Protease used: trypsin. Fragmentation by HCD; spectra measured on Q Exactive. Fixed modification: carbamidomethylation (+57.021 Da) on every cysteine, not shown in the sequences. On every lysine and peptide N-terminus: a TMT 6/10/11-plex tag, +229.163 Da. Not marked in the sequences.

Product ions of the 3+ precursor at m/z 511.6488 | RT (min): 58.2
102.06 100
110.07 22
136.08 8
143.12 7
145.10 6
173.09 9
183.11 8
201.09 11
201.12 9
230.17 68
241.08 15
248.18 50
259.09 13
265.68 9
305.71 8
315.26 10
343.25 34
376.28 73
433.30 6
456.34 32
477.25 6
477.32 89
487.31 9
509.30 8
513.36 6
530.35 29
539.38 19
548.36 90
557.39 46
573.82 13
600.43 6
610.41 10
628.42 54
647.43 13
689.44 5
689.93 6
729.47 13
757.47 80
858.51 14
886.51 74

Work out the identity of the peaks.
376.28: y1 +K, 477.32: y2 +T, 548.36: y3 +A, 647.43: y4 +V, 343.25: b1 +L, 456.34: b2 +L, 557.39: b3 +T, 628.42: b4 +A, 757.47: b5 +E, 886.51: b6 +E, 530.35: y3-H2O, 265.68: y3-H2O++, 539.38: b3-H2O, 610.41: b4-H2O, 315.26: a1, 600.43: a4, 729.47: a5, 858.51: a6, 145.10: int. TA-CO, 173.09: int. TA, 201.09: int. AE, 241.08: int. EE-H2O, 259.09: int. EE, 102.06: E immonium, 230.17: whole tag

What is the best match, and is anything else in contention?
LLTAEEVATK 99%